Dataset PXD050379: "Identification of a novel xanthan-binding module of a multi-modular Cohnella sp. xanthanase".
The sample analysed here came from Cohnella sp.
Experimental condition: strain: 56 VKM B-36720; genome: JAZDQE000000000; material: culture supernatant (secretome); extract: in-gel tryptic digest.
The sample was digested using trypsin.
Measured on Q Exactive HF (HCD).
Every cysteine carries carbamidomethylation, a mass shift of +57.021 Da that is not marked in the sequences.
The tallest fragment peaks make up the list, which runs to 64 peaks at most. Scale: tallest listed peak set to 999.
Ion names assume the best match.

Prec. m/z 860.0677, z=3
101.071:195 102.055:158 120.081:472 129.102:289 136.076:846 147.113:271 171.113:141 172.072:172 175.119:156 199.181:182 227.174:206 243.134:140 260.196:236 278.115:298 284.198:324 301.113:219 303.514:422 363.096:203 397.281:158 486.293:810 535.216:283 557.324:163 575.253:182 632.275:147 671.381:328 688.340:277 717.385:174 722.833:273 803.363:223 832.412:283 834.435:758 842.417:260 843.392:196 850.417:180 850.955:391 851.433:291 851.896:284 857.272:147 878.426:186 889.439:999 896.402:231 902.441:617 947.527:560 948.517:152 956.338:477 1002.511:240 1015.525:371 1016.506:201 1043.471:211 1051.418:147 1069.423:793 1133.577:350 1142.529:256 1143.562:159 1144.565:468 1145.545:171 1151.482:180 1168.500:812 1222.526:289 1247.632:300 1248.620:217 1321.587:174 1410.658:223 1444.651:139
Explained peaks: imm(Y) at 136.076; b10 at 1168.500; y4 at 486.293; b9 at 1069.423; y7 at 834.435; y8 at 947.527; b8 at 956.338; y10 at 1133.577; y6 at 671.381; y11 at 1247.632; y1-H2O at 129.102; b9²⁺ at 535.216; y1 at 147.113; y2 at 260.196; internal NGE at 301.113; b20-NH3²⁺ at 1151.482; y5 at 557.324; a1 at 102.055; b9-H2O at 1051.418; b7 at 857.272
Putative peptide: EAEDHDCVIVYNGELYNAPELK (0.99)
Matched intensity: 41%; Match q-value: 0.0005; Precursor neutral mass: 2577.181 Da; Stretches of unproven order: E1-C7, G13-E14, P19-E20